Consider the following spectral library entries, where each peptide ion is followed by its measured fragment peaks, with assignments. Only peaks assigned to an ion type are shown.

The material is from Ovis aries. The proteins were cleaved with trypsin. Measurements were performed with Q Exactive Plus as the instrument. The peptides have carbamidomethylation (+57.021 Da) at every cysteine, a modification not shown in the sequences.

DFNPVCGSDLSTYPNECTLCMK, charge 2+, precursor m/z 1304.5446
197.128  0.069 <internal-PV> / 212.103  0.049 <internal-NP> / 235.107  0.142 <a2> / 263.102  0.088 <b2> / 278.153  0.049 <y2> / 311.171  0.073 <internal-NPV> / 341.146  0.081 <internal-PNE> / 357.159  0.151 <internal-PVC> / 377.145  0.171 <b3> / 420.117  0.133 <internal-CGSD>
438.184  0.226 <y3> / 474.199  0.150 <b4> / 501.177  0.048 <internal-PNEC> / 551.267  0.108 <y4> / 556.240  0.060 <b5-17> / 573.267  0.045 <b5> / 602.223  0.067 <internal-PNECT> / 616.239  0.197 <internal-PVCGSD> / 652.316  0.121 <y5> / 715.309  0.049 <internal-PNECTL>
812.344  0.181 <y6> / 941.385  0.094 <y7> / 1055.433  0.057 <y8> / 1134.471  0.055 <y9-18> / 1135.466  0.080 <y9-17> / 1152.485  1.000 <y9> / 1315.546  0.234 <y10> / 1416.597  0.163 <y11> / 1503.627  0.266 <y12> / 1616.713  0.109 <y13>
1731.742  0.079 <y14> / 1818.776  0.045 <y15> / 1875.797  0.131 <y16>
Estimated probability: 99%

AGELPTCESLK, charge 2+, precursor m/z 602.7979
84.045  0.288 <immonium E-18> / 84.081  0.423 <immonium K-17> / 86.097  1.000 <immonium L/I> / 101.071  0.213 <a2> / 102.055  0.348 <immonium E> / 129.066  0.386 <b2> / 129.102  0.495 <y1-18> / 130.086  0.185 <y1-17> / 133.043  0.101 <immonium C(cam)> / 147.113  0.351 <y1>
230.113  0.098 <a3> / 258.109  0.486 <b3> / 737.352  0.106 <y6> / 834.401  0.571 <y7>
Estimated probability: 99%

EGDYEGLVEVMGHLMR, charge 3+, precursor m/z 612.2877
136.076  1.000 <immonium Y> / 143.117  0.135 <internal-GL-28> / 169.061  0.096 <b2-18> / 171.112  0.141 <internal-GL> / 175.119  0.146 <y1> / 187.071  0.128 <b2> / 201.123  0.121 <internal-VE-28> / 229.118  0.178 <internal-VE> / 270.181  0.099 <internal-GLV> / 284.088  0.143 <b3-18>
293.114  0.119 <internal-YE> / 300.156  0.073 <internal-EGL> / 306.160  0.053 <y2> / 350.133  0.041 <internal-YEG> / 399.222  0.065 <internal-EGLV> / 419.244  0.080 <y3> / 422.221  0.055 <y7^2> / 447.152  0.045 <b4-18> / 556.303  0.120 <y4> / 744.362  0.536 <y6>
843.433  0.324 <y7> / 954.464  0.054 <y8-18> / 972.474  0.566 <y8> / 1071.545  0.251 <y9> / 1241.653  0.052 <y11>
Estimated probability: 99%